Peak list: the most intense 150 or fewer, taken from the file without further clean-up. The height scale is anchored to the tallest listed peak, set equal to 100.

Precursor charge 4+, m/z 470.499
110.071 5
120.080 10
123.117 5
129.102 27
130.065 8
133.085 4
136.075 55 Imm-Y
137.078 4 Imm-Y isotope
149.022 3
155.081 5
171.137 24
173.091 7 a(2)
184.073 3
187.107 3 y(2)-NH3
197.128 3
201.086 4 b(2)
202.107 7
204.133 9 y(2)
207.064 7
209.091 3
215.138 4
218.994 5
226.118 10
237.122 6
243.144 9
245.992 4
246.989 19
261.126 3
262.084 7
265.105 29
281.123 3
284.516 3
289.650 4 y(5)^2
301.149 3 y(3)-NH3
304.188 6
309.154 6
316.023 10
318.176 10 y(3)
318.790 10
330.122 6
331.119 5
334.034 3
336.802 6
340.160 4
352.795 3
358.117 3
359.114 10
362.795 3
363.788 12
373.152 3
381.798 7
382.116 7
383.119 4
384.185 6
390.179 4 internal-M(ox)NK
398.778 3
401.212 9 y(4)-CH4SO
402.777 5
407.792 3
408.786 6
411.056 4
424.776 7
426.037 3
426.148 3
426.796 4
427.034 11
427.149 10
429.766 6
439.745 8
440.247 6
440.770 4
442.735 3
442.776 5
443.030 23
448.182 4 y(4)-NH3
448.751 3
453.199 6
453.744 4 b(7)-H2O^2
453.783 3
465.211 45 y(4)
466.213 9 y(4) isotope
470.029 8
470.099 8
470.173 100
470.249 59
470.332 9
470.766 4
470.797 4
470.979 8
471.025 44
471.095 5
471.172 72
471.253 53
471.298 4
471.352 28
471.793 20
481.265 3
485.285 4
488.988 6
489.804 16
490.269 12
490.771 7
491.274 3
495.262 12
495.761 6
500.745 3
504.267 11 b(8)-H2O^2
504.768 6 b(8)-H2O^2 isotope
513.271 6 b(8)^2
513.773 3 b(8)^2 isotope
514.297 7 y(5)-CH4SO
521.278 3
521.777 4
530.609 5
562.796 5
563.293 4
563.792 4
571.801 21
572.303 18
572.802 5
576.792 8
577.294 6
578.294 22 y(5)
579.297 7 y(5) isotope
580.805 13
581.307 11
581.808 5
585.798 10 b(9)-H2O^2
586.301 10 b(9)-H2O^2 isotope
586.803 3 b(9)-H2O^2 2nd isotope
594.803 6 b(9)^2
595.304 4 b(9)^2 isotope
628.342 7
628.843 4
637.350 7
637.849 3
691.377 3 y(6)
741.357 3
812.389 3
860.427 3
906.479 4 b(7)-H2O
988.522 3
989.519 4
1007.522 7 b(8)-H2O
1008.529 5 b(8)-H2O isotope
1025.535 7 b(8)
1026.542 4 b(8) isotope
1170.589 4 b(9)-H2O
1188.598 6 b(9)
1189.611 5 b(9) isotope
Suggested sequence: EAKIRYYTYLIM(ox)NKG
Match probability: 99%
Modifications: oxidation on M12
Calculated monoisotopic mass: 1877.9710 Da
Matched intensity: 22%
From protein: Complement C3 (C3, P01024)
Organism: Homo sapiens

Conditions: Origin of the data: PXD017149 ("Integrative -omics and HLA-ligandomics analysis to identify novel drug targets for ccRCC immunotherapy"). Taxonomy: Homo sapiens. The sample: material: tumor tissue; clinical group: clear cell renal cell carcinoma; extract: HLA class II peptides (Tü39 and L243 immunoprecipitation). The spectra come from peptides that were not subjected to protease digestion. Spectra from LTQ Orbitrap, fragmentation method HCD.